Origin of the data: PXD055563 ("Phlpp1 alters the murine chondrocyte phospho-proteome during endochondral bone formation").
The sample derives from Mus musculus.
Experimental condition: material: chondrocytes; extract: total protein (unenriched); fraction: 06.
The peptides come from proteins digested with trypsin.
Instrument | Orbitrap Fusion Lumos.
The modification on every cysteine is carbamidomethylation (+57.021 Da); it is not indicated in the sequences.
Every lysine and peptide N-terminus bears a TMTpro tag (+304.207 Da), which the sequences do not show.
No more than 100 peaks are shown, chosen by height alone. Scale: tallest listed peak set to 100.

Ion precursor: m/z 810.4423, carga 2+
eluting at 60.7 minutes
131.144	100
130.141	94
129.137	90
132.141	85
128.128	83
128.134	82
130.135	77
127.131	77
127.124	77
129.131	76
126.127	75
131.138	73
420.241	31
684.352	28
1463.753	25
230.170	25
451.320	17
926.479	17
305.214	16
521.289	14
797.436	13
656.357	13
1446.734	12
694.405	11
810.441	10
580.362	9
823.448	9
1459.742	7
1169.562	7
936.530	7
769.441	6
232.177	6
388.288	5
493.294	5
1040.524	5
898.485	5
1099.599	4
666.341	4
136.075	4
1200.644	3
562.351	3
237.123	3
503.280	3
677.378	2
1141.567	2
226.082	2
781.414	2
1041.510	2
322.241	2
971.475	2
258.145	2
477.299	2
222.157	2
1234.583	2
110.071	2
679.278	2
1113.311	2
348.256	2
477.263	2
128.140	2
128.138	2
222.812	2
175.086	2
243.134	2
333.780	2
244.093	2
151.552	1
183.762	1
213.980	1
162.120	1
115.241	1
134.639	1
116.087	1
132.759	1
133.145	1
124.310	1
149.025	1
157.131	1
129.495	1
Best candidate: DTYLENEK 99%
Modifications: only the fixed ones; Elemental formula: C59[13C]14H116N12[15N]4O24; Calculated monoisotopic mass: 1618.8699 Da; Matched intensity: 91%; Bonds covered: 7 of 7; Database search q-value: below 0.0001; Taxon: Mus musculus; Observed mass: 1618.870 Da
Matched peaks: reporter ion (126.127), reporter ion (127.124), reporter ion (127.131), reporter ion (128.128), reporter ion (128.134), reporter ion (128.138), reporter ion (128.140), reporter ion (129.131), reporter ion (129.137), reporter ion (130.135), reporter ion (130.141), reporter ion (131.138), reporter ion (131.144), reporter ion (132.141), reporter ion (133.145), imm. Y (136.075), internal EN-H2O (226.082), internal LE (243.134), internal EN (244.093), tag ion (305.214), b1 (420.241), y1 (451.320), a2 (493.294), b2-H2O (503.280), b2 (521.289), y2-H2O (562.351), y2 (580.362), a3 (656.357), b3-H2O (666.341), y3-NH3 (677.378), b3 (684.352), y3 (694.405), a4 (769.441), b4 (797.436), parent(2+) (810.441), y4 (823.448), a5 (898.485), b5 (926.479), y5 (936.530), b6 (1040.524), y6 (1099.599), a7 (1141.567), b7 (1169.562), y7 (1200.644)